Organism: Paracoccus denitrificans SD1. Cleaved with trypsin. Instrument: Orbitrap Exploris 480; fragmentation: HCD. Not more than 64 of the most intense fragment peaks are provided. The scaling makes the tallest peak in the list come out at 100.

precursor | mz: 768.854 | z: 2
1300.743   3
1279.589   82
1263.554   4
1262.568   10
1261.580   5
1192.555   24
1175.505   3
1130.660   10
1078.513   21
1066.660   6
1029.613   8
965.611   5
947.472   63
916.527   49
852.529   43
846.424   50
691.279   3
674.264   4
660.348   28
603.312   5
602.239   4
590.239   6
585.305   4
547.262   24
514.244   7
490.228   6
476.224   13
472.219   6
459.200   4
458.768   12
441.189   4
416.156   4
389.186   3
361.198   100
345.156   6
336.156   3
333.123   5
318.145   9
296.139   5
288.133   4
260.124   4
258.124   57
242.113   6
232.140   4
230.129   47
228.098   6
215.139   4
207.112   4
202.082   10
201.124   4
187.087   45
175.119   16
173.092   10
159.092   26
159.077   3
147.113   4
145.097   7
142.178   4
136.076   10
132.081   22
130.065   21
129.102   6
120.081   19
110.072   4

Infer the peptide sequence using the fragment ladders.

The 2+ precursor ion, m/z 768.854, has neutral mass 1535.693 Da.

The y series goes from the C-terminus, and its starting value is water plus a proton (19.018):
y1 175.119: +156.101 = R
y2 361.198: +186.079 = W
y3 476.224: +115.026 = D
y4 547.262: +71.038 = A
y5 660.348: +113.086 = L/I
y6 846.424: +186.076 = W
y7 947.472: +101.048 = T
y8 1078.513: +131.041 = M
y9 1192.555: +114.042 = N
y10 1279.589: +87.034 = S
From the end of the y ladder to the whole peptide (MH+): 257.11 = a gap, perhaps A + W, or E + Q

Take a proton (1.007) as the start and read the b series from the N-terminus:
b2 258.124: +257.117 = a gap, perhaps A + W, or E + Q
b3 345.156: +87.032 = S
b4 459.200: +114.044 = N
b5 590.239: +131.039 = M

Putting the steps together: [257.117]SNMTWLADWR. This is not a full sequence. Leu and Ile weigh the same, so both are written L.

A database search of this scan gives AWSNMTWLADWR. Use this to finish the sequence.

257.117 = AW (calculated 257.116)
Its calculated mass is 1535.698 Da, and the precursor gives 1535.693.

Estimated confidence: high
Matched peaks: 361.198 y2, 1279.589 y10, 947.472 y7, 258.124 b2, 846.424 y6, 230.129 a2, 660.348 y5, 159.092 immonium W, 547.262 y4, 1192.555 y9, 1078.513 y8, 175.119 y1, 476.224 y3, 202.082 int. SN, 1262.568 y10-NH3, 345.156 b3, 590.239 b5, 333.123 int. SNM, 1261.580 y10-H2O, 441.189 b4-H2O, 459.200 b4, 288.133 int. TW, 674.264 b6-NH3